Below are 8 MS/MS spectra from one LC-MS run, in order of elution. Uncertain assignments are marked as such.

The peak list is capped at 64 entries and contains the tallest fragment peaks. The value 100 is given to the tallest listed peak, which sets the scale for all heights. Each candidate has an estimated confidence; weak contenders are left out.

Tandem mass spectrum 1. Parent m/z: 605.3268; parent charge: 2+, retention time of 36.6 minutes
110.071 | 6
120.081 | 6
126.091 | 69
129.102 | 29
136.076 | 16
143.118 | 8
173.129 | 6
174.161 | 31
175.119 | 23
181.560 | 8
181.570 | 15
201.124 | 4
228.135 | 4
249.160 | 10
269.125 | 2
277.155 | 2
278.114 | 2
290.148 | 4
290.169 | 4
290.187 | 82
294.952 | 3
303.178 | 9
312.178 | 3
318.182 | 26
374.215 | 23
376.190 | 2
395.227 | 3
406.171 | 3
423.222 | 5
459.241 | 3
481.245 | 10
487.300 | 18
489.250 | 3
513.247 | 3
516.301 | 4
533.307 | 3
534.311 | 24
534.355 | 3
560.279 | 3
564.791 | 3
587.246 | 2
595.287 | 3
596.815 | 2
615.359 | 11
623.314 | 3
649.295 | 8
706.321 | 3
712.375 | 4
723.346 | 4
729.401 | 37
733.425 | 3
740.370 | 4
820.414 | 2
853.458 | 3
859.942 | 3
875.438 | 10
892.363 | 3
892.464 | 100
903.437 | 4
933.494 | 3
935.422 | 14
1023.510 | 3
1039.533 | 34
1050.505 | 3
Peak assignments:
175.119  y1
303.178  y2
374.215  y3
487.300  y4
615.359  y5
729.401  y6
892.464  y7
1039.533  y8
318.182  b2
481.245  b3
595.287  b4
723.346  b5
712.375  y6-NH3
875.438  y7-NH3
706.321  b5-NH3
143.118  a1
290.187  a2
596.815  p-NH3 2+
278.114  int(YN)
406.171  int(YNQ)
120.081  Imm-F
126.091  Imm-K(ac)-NH3
136.076  Imm-Y
Proposed sequence: K(+42.01)FYNQIAQR - secure, 99%
Bond coverage: 8 of 8 | Protein match: Protein transport protein SEC23 (SEC23, P15303) | Taxon: Saccharomyces cerevisiae

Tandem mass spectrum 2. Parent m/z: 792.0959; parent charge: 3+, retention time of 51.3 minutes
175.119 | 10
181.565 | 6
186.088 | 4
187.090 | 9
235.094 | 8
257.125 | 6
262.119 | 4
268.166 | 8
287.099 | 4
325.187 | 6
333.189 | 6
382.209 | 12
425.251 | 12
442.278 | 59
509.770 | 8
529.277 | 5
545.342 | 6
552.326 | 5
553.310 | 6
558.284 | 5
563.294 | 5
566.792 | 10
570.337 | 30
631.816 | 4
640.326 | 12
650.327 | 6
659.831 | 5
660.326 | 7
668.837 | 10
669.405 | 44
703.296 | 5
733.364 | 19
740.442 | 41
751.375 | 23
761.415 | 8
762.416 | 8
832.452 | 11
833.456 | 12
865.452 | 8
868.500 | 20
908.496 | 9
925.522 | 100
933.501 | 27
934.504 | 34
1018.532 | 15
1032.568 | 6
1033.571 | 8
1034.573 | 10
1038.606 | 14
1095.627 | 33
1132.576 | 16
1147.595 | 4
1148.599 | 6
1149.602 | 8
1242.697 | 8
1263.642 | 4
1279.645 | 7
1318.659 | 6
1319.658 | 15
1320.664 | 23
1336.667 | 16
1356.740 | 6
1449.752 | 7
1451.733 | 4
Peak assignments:
175.119  y1
442.278  y3
570.337  y4
669.405  y5
740.442  y6
868.500  y7
925.522  y8
1038.606  y9
1095.627  y10
1242.697  y11
1356.740  y12
325.187  b3
563.294  b5
650.327  b6
751.375  b7
1018.532  b9
509.770  b9 2+
1132.576  b10
566.792  b10 2+
1279.645  b11
640.326  b11 2+
1336.667  b12
668.837  b12 2+
1449.752  b13
425.251  y3-NH3
552.326  y4-H2O
553.310  y4-NH3
908.496  y8-NH3
733.364  b7-H2O
558.284  b10-NH3 2+
631.816  b11-NH3 2+
1318.659  b12-H2O
659.831  b12-H2O 2+
660.326  b12-NH3 2+
186.088  int(GQ)
257.125  int(GQA)
262.119  int(NF)
268.166  int(PK(+42.01))
382.209  int(PK(+42.01)N)
529.277  int(PK(+42.01)NF)
Proposed sequence: NPLTHSTPK(+42.01)NFGIGQAVQPK(+42.01)R - probable, 90%
Bond coverage: 15 of 20

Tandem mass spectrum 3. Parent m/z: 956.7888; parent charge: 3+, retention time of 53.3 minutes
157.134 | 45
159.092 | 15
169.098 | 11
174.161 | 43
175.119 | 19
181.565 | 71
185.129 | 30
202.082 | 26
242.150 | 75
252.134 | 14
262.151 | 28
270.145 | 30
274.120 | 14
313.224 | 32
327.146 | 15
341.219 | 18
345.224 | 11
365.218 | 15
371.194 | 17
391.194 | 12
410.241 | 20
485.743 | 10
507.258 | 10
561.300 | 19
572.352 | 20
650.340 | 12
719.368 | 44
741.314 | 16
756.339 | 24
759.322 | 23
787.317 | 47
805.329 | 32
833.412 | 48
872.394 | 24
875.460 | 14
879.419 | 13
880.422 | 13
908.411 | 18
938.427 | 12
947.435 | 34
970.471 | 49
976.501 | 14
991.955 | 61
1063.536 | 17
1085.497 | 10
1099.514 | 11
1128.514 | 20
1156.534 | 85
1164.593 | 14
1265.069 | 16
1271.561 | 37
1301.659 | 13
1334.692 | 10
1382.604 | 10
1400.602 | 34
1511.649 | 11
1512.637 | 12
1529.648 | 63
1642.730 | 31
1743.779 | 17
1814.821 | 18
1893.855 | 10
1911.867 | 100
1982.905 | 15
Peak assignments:
175.119  y1
262.151  y2
391.194  y3
561.300  y4
719.368  y6
833.412  y7
970.471  y8
485.743  y8 2+
1099.514  y9
1156.534  y10
1271.561  y11
1400.602  y12
1529.648  y13
1642.730  y14
1743.779  y15
872.394  y15 2+
1814.821  y16
1911.867  y17
1982.905  y18
991.955  y18 2+
1128.514  y20 2+
185.129  b2
242.150  b3
341.219  b4
1382.604  y12-H2O
1511.649  y13-H2O
1893.855  y17-H2O
947.435  y17-H2O 2+
157.134  a2
313.224  a4
169.098  int(AP)
202.082  int(NS)
252.134  int(PAT-H2O)
270.145  int(PAT)
274.120  int(SW)
159.092  Imm-W
Proposed sequence: AIGVNSASWAPATIEEDGEHNGTK(+42.01)ESR - secure, 99%
Bond coverage: 21 of 26 | Protein match: Protein transport protein SEC13 (SEC13, Q04491) | Taxon: Saccharomyces cerevisiae

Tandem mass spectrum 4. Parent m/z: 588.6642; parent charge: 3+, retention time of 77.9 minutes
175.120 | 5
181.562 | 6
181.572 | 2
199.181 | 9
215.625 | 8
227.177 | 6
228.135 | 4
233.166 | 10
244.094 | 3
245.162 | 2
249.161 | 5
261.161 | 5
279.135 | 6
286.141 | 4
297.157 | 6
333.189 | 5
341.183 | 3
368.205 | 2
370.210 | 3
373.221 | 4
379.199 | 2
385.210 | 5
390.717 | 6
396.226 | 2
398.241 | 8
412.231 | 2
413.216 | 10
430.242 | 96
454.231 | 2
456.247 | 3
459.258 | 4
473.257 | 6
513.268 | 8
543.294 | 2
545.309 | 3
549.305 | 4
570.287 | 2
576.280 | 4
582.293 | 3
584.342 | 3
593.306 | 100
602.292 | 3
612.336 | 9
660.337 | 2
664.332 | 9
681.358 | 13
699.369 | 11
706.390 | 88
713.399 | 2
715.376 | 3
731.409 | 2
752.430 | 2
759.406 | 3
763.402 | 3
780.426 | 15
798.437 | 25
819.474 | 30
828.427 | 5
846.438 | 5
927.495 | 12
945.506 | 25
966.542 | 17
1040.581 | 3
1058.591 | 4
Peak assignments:
175.120  y1
333.189  y3
430.242  y4
215.625  y4 2+
593.306  y5
297.157  y5 2+
706.390  y6
819.474  y7
966.542  y8
228.135  b2
398.241  b3
513.268  b4
612.336  b5
699.369  b6
798.437  b7
945.506  b8
473.257  b8 2+
1058.591  b9
412.231  y4-H2O
413.216  y4-NH3
576.280  y5-NH3
681.358  b6-H2O
341.183  b6-H2O 2+
780.426  b7-H2O
390.717  b7-H2O 2+
927.495  b8-H2O
1040.581  b9-H2O
584.342  a5
199.181  int(IL-CO)
227.177  int(IL)
233.166  int(FI-CO)
261.161  int(FI)
286.141  int(K(+42.01)D)
385.210  int(K(+42.01)DV)
456.247  int(K(+42.01)K(+42.01)D)
Proposed sequence: GK(+42.01)K(+42.01)DVSVFILYPTGR - probable, 85%
Bond coverage: 12 of 14 | Protein match: Threonine synthase (THR4, P16120) | Taxon: Saccharomyces cerevisiae

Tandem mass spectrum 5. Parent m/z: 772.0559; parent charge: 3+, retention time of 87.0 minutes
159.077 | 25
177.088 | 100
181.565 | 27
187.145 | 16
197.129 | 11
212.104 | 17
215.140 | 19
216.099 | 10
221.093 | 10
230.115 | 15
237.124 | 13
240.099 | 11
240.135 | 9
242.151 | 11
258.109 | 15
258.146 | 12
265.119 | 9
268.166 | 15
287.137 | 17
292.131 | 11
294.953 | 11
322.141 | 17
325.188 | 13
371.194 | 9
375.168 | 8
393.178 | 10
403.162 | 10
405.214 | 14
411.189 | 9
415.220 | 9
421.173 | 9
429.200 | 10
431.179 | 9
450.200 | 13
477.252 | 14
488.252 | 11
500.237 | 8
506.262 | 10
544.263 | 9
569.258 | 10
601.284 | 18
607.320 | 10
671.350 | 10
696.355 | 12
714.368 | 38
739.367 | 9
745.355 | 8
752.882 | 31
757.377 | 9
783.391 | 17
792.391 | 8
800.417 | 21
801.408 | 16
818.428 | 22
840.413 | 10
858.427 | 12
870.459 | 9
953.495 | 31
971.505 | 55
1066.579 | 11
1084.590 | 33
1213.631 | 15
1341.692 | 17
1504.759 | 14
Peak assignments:
177.088  y2
569.258  y6
757.377  y13 2+
215.140  b2
415.220  b4
544.263  b5
714.368  b6
801.408  b7
971.505  b8
1084.590  b9
1213.631  b10
607.320  b10 2+
1341.692  b11
671.350  b11 2+
1504.759  b12
752.882  b12 2+
159.077  y2-H2O
230.115  y3-H2O
287.137  y4-H2O
450.200  y5-H2O
792.391  y8-H2O
197.129  b2-H2O
268.166  b3-H2O
696.355  b6-H2O
783.391  b7-H2O
953.495  b8-H2O
477.252  b8-H2O 2+
1066.579  b9-H2O
800.417  b13-H2O 2+
187.145  a2
216.099  int(GAS)
221.093  int(YG)
237.124  int(TY-CO)
240.099  int(EQ-H2O)
240.135  int(K(+42.01)S-H2O)
242.151  int(LQ)
258.109  int(EQ)
258.146  int(K(+42.01)S)
265.119  int(TY)
292.131  int(QY)
322.141  int(TYG)
371.194  int(IEQ)
375.168  int(QTY-H2O)
393.178  int(QTY)
403.162  int(EQY-H2O)
405.214  int(QYL)
411.189  int(EEK(+42.01)-H2O)
421.173  int(EQY)
429.200  int(EEK(+42.01))
431.179  int(TAEE)
500.237  int(AEEK(+42.01))
506.262  int(YLQT)
Proposed sequence: ITAEEK(+42.01)SK(+42.01)IEQYLQTYGASA - probable, 90%
Bond coverage: 12 of 19 | Protein match: Orotate phosphoribosyltransferase 1 (URA5, P13298) | Taxon: Saccharomyces cerevisiae

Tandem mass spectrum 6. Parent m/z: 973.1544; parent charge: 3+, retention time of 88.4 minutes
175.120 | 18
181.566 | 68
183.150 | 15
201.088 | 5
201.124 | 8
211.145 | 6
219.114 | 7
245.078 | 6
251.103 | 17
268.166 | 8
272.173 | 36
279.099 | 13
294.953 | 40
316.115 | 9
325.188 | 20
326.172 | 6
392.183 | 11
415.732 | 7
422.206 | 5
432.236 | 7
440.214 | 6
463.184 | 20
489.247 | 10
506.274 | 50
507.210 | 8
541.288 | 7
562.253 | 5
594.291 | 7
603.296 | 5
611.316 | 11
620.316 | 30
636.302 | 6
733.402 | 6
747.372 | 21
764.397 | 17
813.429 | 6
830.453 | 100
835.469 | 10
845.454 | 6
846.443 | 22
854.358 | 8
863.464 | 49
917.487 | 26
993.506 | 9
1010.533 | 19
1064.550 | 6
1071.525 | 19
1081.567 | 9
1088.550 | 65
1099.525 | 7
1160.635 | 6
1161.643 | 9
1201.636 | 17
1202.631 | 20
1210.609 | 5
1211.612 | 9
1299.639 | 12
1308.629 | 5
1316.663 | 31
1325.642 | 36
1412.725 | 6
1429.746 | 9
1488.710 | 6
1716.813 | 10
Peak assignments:
175.120  y1
506.274  y4
620.316  y5
733.402  y6
830.453  y7
415.732  y7 2+
917.487  y8
1088.550  y10
1201.636  y11
1316.663  y12
1429.746  y13
211.145  b2
326.172  b3
440.214  b4
594.291  b6
764.397  b7
863.464  b8
432.236  b8 2+
1010.533  b9
1081.567  b10
541.288  b10 2+
1210.609  b11
1325.642  b12
1488.710  b13
1716.813  b15
489.247  y4-NH3
603.296  y5-NH3
813.429  y7-NH3
1071.525  y10-NH3
1299.639  y12-NH3
1412.725  y13-NH3
422.206  b4-H2O
747.372  b7-NH3
845.454  b8-H2O
846.443  b8-NH3
993.506  b9-NH3
1064.550  b10-NH3
183.150  a2
835.469  a8
201.088  int(AE)
219.114  int(FA)
245.078  int(ED)
251.103  int(DY-CO)
268.166  int(PK(+42.01))
279.099  int(DY)
316.115  int(AED)
325.188  int(GPK(+42.01))
392.183  int(DYL)
463.184  int(FAED)
507.210  int(DYLD)
1202.631  y11 13C
Proposed sequence: PIDNGPK(+42.01)VFAEDYLDINGSPINPYAR - secure, 99%
Bond coverage: 20 of 25 | Protein match: V-type proton ATPase subunit B (VMA2, P16140) | Taxon: Saccharomyces cerevisiae

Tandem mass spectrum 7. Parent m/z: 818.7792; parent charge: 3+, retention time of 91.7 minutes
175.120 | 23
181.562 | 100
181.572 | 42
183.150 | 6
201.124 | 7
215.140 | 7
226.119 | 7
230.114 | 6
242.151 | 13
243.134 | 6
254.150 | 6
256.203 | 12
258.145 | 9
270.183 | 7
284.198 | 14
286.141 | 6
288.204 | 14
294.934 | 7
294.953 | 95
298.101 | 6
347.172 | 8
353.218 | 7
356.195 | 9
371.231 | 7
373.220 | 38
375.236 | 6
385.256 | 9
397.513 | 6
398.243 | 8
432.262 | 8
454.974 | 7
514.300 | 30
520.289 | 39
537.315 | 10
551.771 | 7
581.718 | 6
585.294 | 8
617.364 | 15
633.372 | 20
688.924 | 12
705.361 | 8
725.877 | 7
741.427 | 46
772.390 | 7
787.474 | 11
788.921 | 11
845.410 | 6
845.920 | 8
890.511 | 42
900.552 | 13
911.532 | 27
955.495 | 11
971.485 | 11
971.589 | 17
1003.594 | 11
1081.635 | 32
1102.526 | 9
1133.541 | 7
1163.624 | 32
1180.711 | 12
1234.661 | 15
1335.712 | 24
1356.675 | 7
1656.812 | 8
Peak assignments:
175.120  y1
288.204  y2
514.300  y4
741.427  y6
911.532  y7
1081.635  y8
1180.711  y9
353.218  b4
955.495  b10
1102.526  b11
772.390  b15 2+
183.150  a2
230.114  int(AAS)
258.145  int(SLG)
286.141  int(LGD)
371.231  int(TVK(+42.01))
398.243  int(K(+42.01)K(+42.01)G)
Proposed sequence: LPAASLGDMVM(+15.99)ATVK(+42.01)K(+42.01)GK(+42.01)PELR - outside chance, 30%; else LPAASLGDM(+15.99)VMATVK(+42.01)K(+42.01)GK(+42.01)PELR - outside chance, 10%
The peaks do not settle the modification site.

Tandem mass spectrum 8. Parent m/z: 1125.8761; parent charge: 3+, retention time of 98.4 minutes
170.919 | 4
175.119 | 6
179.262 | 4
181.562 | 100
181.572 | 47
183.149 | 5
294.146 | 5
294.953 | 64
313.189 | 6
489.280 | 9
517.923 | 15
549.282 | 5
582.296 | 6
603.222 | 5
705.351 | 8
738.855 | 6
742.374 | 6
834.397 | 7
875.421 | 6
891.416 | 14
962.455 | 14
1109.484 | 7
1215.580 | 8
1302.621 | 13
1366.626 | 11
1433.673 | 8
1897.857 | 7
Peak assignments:
175.119  y1
489.280  y4
705.351  y6
834.397  y7
891.416  y8
962.455  y9
1109.484  y10
1366.626  y12
1302.621  y12-CH4SO
1433.673  y13-CH4SO
Proposed sequence: AVANETGAFFFLINGPEVMSK(+42.01)M(+15.99)AGESESNLR as its M+1 isotope - uncertain, 45%; else AVANETGAFFFLIN(+0.98)GPEVMSK(+42.01)M(+15.99)AGESESNLR - outside chance, 35%; else AVAN(+0.98)ETGAFFFLINGPEVMSK(+42.01)M(+15.99)AGESESNLR - outside chance, 5%
The 1 Da shift has two readings: isotope or deamidation.
Protein match: Cell division control protein 48 (CDC48, P25694) | Taxon: Saccharomyces cerevisiae

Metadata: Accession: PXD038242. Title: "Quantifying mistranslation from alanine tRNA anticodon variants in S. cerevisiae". The specimen is from Saccharomyces cerevisiae. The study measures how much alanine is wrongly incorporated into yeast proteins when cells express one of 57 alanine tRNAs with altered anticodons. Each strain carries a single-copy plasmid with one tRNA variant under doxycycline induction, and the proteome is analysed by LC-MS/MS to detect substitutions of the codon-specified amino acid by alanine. Recorded for this sample: material: cells; medium: medium lacking leucine and uracil. Peptides were generated by digestion with trypsin. MS/MS on Orbitrap Eclipse, fragmentation by HCD.